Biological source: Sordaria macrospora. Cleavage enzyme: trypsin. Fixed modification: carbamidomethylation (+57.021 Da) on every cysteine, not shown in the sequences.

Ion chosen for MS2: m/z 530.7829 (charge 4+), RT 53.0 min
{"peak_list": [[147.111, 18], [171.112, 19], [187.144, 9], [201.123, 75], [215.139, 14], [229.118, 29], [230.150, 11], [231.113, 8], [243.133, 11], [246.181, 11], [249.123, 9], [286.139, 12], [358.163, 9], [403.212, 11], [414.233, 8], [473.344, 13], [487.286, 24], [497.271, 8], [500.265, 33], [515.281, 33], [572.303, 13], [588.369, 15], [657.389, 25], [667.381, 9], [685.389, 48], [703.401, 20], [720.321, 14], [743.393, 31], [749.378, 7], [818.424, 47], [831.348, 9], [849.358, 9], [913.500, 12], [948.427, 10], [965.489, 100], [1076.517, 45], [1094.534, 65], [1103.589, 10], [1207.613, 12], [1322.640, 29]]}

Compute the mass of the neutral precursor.
With 1.00728 as the proton mass, (m/z − 1.00728) × 4 = 2119.102 Da.

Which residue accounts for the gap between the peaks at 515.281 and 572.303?
The spacing of 57.022 matches glycine (G), whose residue mass is 57.021.

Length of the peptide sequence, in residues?
Peptide length = 19 residues.

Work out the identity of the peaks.
147.111	y1+
171.112	b2+
201.123	int(VT)
215.139	int(IE-CO)
229.118	int(ID)
230.150	int(TK)
243.133	int(IE)
246.181	y2+
286.139	int(DGI)
358.163	int(DIE)
403.212	y10+++
414.233	int(KDGI)
473.344	y4+
487.286	a5+
497.271	b5-H2O+
515.281	b5+
572.303	b6+
588.369	y5+
657.389	a7+
667.381	b7-H2O+
685.389	b7+
703.401	y6+
818.424	y7+
913.500	b9+
965.489	y8+
1076.517	y9-H2O+
1094.534	y9+
1207.613	y10+
1322.640	y11+

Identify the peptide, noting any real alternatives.
AVTKDGIIDIEFDDDKVVK - confident

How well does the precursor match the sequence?
m/z (calc) = 530.7835; error = -1.1 ppm.

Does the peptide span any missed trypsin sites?
Cleavage was missed after K4 and K16, for a total of 2.